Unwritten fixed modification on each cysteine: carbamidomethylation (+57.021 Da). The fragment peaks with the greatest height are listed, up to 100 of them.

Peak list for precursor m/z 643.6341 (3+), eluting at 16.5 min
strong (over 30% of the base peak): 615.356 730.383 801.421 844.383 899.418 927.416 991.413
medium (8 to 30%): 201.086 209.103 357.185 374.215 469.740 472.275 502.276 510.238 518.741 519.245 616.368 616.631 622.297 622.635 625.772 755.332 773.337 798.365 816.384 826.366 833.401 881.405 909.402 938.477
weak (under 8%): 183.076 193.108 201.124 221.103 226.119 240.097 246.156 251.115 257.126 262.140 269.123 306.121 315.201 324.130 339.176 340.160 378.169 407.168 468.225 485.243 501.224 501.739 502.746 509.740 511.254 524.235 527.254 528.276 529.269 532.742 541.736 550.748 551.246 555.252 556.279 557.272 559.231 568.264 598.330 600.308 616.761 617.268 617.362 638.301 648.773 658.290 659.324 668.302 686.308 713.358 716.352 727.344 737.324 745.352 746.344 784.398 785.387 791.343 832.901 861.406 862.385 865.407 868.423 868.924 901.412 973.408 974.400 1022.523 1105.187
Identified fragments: [(246.16, "y2 +AR"), (374.22, "y3 +Q"), (502.28, "y4 +Q"), (615.36, "y5 +L"), (730.38, "y6 +D"), (801.42, "y7 +A"), (938.48, "y8 +H"), (469.74, "y8++"), (622.30, "y11++ +SAM[+15.9949]"), (201.09, "b2 +EA"), (557.27, "b5 +AER"), (686.31, "b6 +E"), (773.34, "b7 +S"), (844.38, "b8 +A"), (991.41, "b9 +M[+15.9949]"), (357.19, "y3-NH3"), (485.24, "y4-NH3"), (598.33, "y5-NH3"), (713.36, "y6-NH3"), (784.40, "y7-NH3"), (183.08, "b2-H2O"), (668.30, "b6-H2O"), (755.33, "b7-H2O"), (378.17, "b7-H2O++"), (826.37, "b8-H2O"), (927.42, "b9-CH4SO"), (973.41, "b9-H2O"), (974.40, "b9-NH3"), (648.77, "b12-H2O++"), (529.27, "a5"), (816.38, "a8"), (209.10, "int(HA)"), (257.13, "int(QQ)"), (324.13, "int(HAD)")]
Match: EAAERESAM[+15.9949]HADLQQAR (0.99)
Modifications: oxidation on M9; Calculated mass: 1927.8806 Da; Matched intensity: 62%; Bonds covered: 12 of 16; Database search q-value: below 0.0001; Source protein: Cilia- and flagella-associated protein 45 (LMXM_10_1150, E9ANC5); Order taken from the database: E1-A2, A3-R5, A16-R17

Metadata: The sample derives from Leishmania mexicana MHOM/GT/2001/U1103. Sample details: strain: MHOM/GT/2001/U1103 Cas9 T7; material: flagellar skeletons (axonemes) of promastigotes; genotype: parental (Cas9 T7); extract: detergent- and salt-insoluble flagellar skeleton fraction. Proteins were cut into peptides with trypsin. Note that the data were acquired on Q Exactive with HCD fragmentation.